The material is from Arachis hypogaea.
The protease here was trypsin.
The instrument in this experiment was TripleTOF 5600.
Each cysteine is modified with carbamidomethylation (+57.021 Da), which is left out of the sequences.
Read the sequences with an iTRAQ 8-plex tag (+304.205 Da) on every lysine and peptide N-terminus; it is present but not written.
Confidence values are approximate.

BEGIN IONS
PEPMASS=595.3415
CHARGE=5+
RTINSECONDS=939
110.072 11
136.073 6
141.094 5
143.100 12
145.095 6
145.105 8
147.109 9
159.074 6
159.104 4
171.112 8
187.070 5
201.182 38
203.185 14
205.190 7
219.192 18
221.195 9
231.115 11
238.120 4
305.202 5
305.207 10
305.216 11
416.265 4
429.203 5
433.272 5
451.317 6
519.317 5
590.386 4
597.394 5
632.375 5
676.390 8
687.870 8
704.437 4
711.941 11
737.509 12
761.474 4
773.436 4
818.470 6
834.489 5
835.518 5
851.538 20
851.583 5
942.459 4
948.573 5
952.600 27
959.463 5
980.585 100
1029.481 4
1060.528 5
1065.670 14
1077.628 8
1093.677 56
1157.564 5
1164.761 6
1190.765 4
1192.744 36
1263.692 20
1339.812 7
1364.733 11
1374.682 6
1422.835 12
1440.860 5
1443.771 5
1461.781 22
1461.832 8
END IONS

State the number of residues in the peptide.
18 residues.

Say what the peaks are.
- b3, 980.585
- b4, 1093.677
- b5, 1192.744
- a3, 952.600
- y10, 1461.781
- y8, 1263.692
- b7-H2O, 1422.835
- b1, 737.509
- y9, 1364.733
- y6, 1077.628
- b6, 1339.812
- y1, 451.317
- internal TG, 159.074
- y4-NH3, 818.470
- internal GE, 187.070
- y5, 948.573
- y10-H2O, 1443.771
- b7, 1440.860
- y3-NH3, 704.437
- y2-NH3, 590.386

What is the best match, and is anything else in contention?
KNEIVFTAPTGEEINNRK
Chance of being right: 99%